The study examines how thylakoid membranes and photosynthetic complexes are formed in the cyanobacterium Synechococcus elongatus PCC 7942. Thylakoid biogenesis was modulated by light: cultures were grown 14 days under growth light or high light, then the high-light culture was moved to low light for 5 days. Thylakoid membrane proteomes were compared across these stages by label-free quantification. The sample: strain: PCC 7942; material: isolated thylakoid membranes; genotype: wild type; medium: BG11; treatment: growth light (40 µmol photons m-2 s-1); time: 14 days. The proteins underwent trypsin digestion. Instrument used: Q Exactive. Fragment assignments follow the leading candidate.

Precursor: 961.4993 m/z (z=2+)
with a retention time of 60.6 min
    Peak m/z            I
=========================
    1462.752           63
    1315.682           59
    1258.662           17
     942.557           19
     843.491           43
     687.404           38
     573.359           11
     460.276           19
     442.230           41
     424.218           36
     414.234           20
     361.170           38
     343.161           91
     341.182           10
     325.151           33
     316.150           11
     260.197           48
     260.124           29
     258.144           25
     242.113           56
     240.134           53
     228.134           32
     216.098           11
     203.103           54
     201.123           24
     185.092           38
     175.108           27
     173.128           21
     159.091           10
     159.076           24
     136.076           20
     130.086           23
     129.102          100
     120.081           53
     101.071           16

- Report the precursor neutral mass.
  A neutral mass of 1920.984 Da follows from (m/z − 1.00728) × 2.

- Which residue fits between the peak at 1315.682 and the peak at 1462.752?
  The separation is 147.070, consistent with phenylalanine (F) at residue mass 147.068.

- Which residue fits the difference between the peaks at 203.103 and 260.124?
  The gap comes to 57.021. The residue that fits is glycine (G), residue mass 57.021.

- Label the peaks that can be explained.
  120.08 [imm. F], 159.08 [int. TG], 173.13 [int. TV-28], 175.11 [a_2], 185.09 [b_2-18], 201.12 [int. TV], 203.10 [b_2], 228.13 [int. NL], 240.13 [int. EK-18], 242.11 [b_3-18], 258.14 [int. EK], 260.12 [b_3], 260.20 [y_2], 343.16 [b_4-18], 361.17 [b_4], 442.23 [b_5-18], 460.28 [y_4], 573.36 [y_5], 687.40 [y_6], 843.49 [y_8], 942.56 [y_9], 1258.66 [y_13], 1315.68 [y_14], 1462.75 [y_15]

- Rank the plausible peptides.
  TTGTVFGGGSDVGVNLAEKL
Reliability: 99%
Alternative assignments: -

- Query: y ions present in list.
  y2, y4, y5, y6, y8, y9, y13, y14 and y15.